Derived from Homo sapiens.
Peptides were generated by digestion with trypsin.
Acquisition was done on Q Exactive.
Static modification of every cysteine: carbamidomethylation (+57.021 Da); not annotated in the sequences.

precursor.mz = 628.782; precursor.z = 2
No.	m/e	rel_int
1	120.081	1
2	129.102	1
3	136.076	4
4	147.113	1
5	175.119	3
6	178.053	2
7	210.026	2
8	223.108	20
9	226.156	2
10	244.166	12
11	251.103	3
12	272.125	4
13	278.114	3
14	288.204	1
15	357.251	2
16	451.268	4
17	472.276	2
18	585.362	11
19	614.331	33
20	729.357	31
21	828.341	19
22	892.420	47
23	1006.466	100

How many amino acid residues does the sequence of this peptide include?
Number of residues: 9.

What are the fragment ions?
y1 175.12
y2 288.20
y3 451.27
y4 614.33
y5 729.36
y6 892.42
y7 1006.47
b2 251.10
a2 223.11
internal YN 278.11
immonium Y 136.08

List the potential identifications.
SYNYDYYIR, probability 99%

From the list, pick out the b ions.
b2.

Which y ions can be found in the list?
y1, y2, y3, y4, y5, y6 and y7.

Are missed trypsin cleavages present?
Missed cleavages: none.